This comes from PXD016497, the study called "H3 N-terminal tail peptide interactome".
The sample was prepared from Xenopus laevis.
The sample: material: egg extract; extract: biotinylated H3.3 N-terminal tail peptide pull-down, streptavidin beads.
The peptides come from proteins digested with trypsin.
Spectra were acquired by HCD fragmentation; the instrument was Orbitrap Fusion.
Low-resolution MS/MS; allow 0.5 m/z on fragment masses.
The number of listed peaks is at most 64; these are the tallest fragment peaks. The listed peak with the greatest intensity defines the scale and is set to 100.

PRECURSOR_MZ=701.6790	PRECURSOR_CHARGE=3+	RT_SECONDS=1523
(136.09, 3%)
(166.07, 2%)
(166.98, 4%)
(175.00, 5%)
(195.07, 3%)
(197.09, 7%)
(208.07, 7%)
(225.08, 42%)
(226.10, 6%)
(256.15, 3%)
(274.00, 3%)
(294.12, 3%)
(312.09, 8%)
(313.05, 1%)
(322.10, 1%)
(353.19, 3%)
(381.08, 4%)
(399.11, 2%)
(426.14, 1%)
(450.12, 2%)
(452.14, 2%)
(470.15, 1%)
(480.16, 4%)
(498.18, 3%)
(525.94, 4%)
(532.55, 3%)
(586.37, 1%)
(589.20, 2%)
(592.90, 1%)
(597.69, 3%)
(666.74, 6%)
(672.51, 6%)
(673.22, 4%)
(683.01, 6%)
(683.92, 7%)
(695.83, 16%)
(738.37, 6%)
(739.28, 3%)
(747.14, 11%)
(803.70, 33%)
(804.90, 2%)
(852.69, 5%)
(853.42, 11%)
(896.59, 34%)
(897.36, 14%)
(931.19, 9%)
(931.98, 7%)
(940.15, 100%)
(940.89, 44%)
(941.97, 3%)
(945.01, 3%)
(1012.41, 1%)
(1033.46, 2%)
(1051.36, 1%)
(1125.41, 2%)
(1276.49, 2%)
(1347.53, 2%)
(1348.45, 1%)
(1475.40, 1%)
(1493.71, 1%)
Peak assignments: 175.00 -> y1, 353.19 -> y5^2, 525.94 -> y8^2, 683.01 -> y11^2, 747.14 -> y12^2, 803.70 -> y13^2, 853.42 -> y14^2, 896.59 -> y15^2, 940.15 -> y16^2, 225.08 -> b2, 312.09 -> b3, 399.11 -> b4, 498.18 -> b5, 931.19 -> y16-H2O^2, 294.12 -> b3-H2O, 381.08 -> b4-H2O, 480.16 -> b5-H2O, 197.09 -> a2, 695.83 -> precursor-H2O^3
Candidate sequences:
* SHSSVIQANESEEVRQFR [firm, 99%]
Chemical formula: C87H139N29O32; Calculated monoisotopic mass: 2102.0141 Da; Mass error: +0.5 ppm; Matched intensity: 64%; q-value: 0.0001; Protein: Calpain small subunit 1 (capns2.L, A0A1L8F971); Protein positions: 45-62; Organism: Xenopus laevis; Precursor neutral mass: 2102.015 Da